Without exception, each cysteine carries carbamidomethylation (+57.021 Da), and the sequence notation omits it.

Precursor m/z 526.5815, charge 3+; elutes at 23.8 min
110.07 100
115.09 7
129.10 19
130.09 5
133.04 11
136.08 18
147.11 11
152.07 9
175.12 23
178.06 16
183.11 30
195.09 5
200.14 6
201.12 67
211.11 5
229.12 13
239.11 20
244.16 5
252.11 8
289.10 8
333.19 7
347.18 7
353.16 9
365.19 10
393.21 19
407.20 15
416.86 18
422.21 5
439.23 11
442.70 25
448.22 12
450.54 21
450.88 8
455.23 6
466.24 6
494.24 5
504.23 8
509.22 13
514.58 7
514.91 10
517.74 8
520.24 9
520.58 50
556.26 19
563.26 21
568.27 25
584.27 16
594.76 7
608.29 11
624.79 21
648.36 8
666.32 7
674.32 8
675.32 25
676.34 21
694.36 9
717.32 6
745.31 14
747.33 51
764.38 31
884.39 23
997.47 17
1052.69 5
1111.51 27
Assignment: not identified
Measured neutral mass: 1576.723 Da

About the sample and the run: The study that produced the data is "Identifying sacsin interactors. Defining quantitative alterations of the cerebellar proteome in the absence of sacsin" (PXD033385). Organisms in this study: Homo sapiens and Mus musculus. Experimental condition: strain: C57BL/6; material: cerebellum; genotype: Sacs knockout; extract: whole tissue lysate (8 M urea); method: Orbitrap Exploris 480. The proteins were cleaved with trypsin. Fragmentation: HCD.